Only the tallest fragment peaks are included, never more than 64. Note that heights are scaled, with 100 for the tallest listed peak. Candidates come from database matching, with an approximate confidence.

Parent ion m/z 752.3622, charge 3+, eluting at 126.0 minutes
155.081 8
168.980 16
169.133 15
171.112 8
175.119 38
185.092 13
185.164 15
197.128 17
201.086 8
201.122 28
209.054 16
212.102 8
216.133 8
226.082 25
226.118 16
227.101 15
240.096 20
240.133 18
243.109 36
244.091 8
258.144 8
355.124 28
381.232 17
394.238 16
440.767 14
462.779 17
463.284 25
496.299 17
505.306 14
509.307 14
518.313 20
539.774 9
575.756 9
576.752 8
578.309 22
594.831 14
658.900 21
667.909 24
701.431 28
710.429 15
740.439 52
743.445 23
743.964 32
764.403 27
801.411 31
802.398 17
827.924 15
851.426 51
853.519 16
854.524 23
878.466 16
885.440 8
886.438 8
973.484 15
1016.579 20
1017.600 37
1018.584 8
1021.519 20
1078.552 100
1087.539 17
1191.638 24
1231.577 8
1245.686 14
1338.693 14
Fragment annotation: y4 at 463.28 | y5 at 578.31 | y6 at 764.40 | y7 at 851.43 | y9 at 1021.52 | y10 at 1078.55 | y10++ at 539.77 | y11 at 1191.64 | y12 at 1338.69 | y15++ at 827.92 | y16++ at 885.44 | b2 at 243.11 | b2-NH3 at 226.08 | int GLS-H2O at 240.13 | int GLS at 258.14
Peptide: NQQDDGKMFIGGLSWDTSKK (prob. 0.99)
Elemental formula: C97H151N27O33S | Calculated monoisotopic mass: 2254.0688 Da | Error: -1.8 ppm | Backbone bonds with an ion: 11 of 19 | Measured neutral mass: 2254.065 Da

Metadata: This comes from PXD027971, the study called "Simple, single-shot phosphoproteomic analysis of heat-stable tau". Species in the dataset: Macaca mulatta and Rattus norvegicus. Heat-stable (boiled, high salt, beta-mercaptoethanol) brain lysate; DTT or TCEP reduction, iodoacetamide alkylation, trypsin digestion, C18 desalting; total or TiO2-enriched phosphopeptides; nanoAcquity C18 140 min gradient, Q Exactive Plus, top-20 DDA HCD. The sample: material: dorsolateral prefrontal cortex; time: 25.3 years of age; age group: aged; extract: heat-stable fraction, total lysate (unenriched). The protease used was trypsin.